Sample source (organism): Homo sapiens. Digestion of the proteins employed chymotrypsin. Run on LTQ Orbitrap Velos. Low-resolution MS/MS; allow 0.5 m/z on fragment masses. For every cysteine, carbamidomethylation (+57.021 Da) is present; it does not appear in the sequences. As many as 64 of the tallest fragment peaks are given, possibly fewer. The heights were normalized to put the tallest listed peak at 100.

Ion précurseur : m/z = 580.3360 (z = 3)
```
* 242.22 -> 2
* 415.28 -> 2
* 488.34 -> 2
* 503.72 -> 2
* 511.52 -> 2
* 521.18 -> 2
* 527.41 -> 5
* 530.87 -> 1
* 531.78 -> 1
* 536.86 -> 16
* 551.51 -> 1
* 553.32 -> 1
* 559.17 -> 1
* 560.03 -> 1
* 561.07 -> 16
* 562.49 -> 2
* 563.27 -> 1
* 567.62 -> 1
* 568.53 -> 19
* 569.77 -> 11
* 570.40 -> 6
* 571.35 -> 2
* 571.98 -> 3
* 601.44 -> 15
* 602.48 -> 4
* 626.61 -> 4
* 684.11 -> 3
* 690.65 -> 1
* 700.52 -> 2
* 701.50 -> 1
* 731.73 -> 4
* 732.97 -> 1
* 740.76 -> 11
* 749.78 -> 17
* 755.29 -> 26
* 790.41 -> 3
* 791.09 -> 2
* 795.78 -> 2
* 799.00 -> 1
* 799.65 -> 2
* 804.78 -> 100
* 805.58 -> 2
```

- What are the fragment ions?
  488.34 [y4], 561.07 [b12-H2O++], 601.44 [y5], 602.48 [y5 iso1], 626.61 [b13++], 740.76 [y14-H2O++ or y14-NH3++], 749.78 [y14++], 755.29 [b15++], 804.78 [b16++]

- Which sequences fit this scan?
  AAVPVQDLGSTVIKEVL (prob. 0.99)